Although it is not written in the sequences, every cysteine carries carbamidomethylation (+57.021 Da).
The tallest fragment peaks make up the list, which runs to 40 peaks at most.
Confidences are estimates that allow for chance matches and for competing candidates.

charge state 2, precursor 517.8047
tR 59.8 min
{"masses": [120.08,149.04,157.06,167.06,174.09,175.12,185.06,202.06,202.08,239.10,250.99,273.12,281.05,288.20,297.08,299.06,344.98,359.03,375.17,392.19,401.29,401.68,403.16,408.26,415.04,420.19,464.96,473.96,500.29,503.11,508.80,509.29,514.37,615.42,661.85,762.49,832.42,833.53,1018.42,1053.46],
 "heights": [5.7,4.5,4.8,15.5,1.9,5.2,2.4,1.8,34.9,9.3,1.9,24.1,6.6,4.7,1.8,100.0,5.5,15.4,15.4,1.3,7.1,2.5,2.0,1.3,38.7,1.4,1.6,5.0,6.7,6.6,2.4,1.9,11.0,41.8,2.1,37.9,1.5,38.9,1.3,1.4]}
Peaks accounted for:
- y1, 175.12
- y2, 288.20
- y3, 401.29
- y4, 514.37
- y5, 615.42
- y6, 762.49
- y7, 833.53
- b2, 202.08
- b3, 273.12
- b4, 420.19
- y7-H2O 2+, 408.26
- b2-NH3, 185.06
- b4-NH3, 403.16
- a2, 174.09
- a4, 392.19
- precursor-H2O 2+, 508.80
- precursor-NH3 2+, 509.29
- immonium F, 120.08
Interpretation: SNAFTLLLR, 99%
Molecular formula: C47H79N13O13; Calculated monoisotopic mass: 1033.5920 Da; Precursor mass error: +2.7 ppm; Share of listed intensity explained: 47%; Backbone bonds with an ion: 7 of 8; Precursor neutral mass: 1033.595 Da; Stretches of unproven order: S1-N2

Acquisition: Sample organism: Homo sapiens. The data were collected using HCD fragmentation.